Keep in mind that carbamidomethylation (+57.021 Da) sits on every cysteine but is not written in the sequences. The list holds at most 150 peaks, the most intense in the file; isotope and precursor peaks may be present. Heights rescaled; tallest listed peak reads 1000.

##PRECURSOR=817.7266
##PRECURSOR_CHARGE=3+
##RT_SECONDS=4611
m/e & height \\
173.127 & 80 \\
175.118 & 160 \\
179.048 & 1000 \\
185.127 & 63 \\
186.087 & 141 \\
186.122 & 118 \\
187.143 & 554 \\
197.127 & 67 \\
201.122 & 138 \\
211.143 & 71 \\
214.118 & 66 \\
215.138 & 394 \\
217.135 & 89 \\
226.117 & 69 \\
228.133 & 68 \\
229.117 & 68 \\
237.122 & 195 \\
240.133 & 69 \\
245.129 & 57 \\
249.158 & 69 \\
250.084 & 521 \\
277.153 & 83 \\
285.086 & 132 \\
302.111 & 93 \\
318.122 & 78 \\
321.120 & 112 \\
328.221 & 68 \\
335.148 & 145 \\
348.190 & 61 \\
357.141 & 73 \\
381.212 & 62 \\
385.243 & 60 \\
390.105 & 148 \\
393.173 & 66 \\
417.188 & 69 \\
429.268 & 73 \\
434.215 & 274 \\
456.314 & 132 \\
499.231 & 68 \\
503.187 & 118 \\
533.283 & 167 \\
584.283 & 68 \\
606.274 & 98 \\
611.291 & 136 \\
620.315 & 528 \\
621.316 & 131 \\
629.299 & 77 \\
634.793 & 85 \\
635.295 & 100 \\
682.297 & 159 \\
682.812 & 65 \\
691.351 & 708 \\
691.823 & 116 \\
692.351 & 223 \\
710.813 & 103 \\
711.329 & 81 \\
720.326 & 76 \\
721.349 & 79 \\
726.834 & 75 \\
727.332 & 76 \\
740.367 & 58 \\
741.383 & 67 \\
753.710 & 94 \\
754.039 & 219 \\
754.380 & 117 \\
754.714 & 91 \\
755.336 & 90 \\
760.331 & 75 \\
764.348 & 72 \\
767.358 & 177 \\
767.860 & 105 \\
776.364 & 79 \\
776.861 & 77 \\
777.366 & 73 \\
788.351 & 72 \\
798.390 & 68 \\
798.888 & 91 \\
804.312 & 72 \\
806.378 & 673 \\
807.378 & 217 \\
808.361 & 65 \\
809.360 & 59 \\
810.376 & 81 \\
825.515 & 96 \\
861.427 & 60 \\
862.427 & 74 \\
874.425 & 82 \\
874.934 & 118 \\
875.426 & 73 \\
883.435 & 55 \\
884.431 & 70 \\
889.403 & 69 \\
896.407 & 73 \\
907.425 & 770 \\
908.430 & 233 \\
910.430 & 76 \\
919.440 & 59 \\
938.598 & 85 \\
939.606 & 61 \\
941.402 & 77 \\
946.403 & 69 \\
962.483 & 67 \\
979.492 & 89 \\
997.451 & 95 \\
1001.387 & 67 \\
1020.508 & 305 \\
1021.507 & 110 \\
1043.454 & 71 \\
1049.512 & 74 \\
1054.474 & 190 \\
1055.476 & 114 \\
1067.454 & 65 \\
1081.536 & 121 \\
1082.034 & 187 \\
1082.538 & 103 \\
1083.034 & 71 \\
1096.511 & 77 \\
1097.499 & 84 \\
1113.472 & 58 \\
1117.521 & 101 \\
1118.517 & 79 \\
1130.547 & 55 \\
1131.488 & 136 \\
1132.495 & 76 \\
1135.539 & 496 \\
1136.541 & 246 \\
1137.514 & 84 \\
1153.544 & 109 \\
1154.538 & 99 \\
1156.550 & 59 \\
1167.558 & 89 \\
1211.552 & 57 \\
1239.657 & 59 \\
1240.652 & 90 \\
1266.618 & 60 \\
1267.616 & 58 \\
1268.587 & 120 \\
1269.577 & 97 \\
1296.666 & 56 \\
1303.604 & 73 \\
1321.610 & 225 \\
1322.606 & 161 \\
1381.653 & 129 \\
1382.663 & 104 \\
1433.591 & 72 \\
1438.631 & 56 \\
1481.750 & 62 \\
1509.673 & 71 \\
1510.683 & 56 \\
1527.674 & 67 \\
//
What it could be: {"TLLGPAFAECHALVDSTAYLAAC": "fairly confident, 90%"}
Molecular formula: C108H167N27O34S2
Calculated mass: 2450.1610 Da
Error: -1.2 ppm
Matched intensity: 25%
Backbone bonds with an ion: 11 of 22
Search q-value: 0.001
Protein: Mucin-5B (MUC5B, Q9HC84)
Protein positions: 265-287
Observed mass: 2450.158 Da
Cleavage: one end was not made by the enzyme
Residues the ladder does not order: T1-L2, P5-E9, C10-A12, V14-D15, S16-Y19
Fragment ions:
179.048,y1
187.143,a2
197.127,b2-H2O
215.138,b2
226.117,GPA internal
250.084,y2
321.120,y3
328.221,b3
348.190,AYL internal
385.243,b4
434.215,y4
634.793,b12²⁺
635.295,b12²⁺ isotope
691.351,b13²⁺
767.358,y14-H2O²⁺
767.860,y14-H2O²⁺ isotope
776.364,y14²⁺
776.861,y14²⁺ isotope
777.366,y14²⁺ 2nd isotope
798.390,b15²⁺
798.888,b15²⁺ isotope
883.435,b17-H2O²⁺
1268.587,b12

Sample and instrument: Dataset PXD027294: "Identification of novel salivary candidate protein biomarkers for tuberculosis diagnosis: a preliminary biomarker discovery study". Organism of origin: Homo sapiens. Sample conditions: material: saliva. Peptides were generated by digestion with trypsin. These are HCD spectra acquired on Q Exactive.